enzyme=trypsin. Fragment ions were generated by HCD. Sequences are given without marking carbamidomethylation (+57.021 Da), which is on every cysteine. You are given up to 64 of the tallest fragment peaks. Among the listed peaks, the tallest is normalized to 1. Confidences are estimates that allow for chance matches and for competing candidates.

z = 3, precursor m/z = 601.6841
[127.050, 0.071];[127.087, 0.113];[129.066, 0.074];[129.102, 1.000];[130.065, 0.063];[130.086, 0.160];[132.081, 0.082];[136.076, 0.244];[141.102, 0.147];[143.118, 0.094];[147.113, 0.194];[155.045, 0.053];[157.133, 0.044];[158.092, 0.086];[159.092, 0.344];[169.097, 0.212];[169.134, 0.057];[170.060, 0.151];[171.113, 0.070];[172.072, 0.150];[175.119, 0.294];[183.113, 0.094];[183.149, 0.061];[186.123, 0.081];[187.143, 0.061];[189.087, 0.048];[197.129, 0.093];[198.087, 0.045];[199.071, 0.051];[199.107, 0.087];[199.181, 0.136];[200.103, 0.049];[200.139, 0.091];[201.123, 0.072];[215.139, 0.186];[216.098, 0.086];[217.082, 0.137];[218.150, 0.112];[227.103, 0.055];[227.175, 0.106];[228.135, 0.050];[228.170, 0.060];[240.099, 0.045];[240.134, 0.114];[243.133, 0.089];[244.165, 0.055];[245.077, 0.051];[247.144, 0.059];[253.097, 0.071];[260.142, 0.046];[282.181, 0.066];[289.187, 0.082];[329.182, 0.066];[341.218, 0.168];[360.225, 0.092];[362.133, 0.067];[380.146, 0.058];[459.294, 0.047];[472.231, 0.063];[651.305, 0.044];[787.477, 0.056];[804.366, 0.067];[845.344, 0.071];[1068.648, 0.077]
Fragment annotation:
147.113,y1 +K
218.150,y2 +A
289.187,y3 +A
360.225,y4 +A
459.294,y5 +V
1068.648,y11
129.102,y1-H2O
130.086,y1-NH3
200.139,y2-H2O
201.123,y2-NH3
136.076,immonium Y
Leading candidate: KYSEVKPALTNLVAAAK [90%]
PTMs: none | Formula: C82H139N21O24 | Monoisotopic mass: 1802.0302 Da | Error: +0.2 ppm | Explained intensity: 31% | Bond coverage: 6 of 16 | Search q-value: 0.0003 | Precursor neutral mass: 1802.030 Da | Order taken from the database: K1-K6, P7-L12